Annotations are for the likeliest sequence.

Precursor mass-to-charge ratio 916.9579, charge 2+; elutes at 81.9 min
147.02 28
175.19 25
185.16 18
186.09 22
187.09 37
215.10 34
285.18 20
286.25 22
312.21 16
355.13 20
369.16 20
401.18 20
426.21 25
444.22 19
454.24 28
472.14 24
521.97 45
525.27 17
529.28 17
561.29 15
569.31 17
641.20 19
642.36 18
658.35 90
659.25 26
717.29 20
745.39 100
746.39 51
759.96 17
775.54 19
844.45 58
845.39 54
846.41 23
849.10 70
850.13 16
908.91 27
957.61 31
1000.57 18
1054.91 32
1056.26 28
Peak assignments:
745.39 y7
658.35 y6
844.45 y8
746.39 y7 13C
187.09 a2
215.10 b2
957.61 y9
454.24 b5-H2O
659.25 y6 13C
175.19 y1
472.14 b5
286.25 b3
401.18 b4
444.22 a5
529.28 b6
561.29 y5
Putative IDs: {"DVADAGAEFIVSPGLTDR": "99%"}
Chemical formula: C79H125N21O29 | Calculated mass: 1831.8952 Da | Mass error: +3.3 ppm | Bond coverage: 11 of 17 | Neutral mass: 1831.901 Da | Residues whose order the peaks leave open: D1-V2, A7-F9, G14-D17

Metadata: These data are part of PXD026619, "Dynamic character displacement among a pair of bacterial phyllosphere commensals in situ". Organisms in this study: Rhizobium sp. Leaf68 and Sphingomonas sp. Leaf257. The digestion used trypsin. Fragmentation by HCD; spectra measured on Orbitrap Fusion. Expect fragment mass errors of up to 0.5 m/z.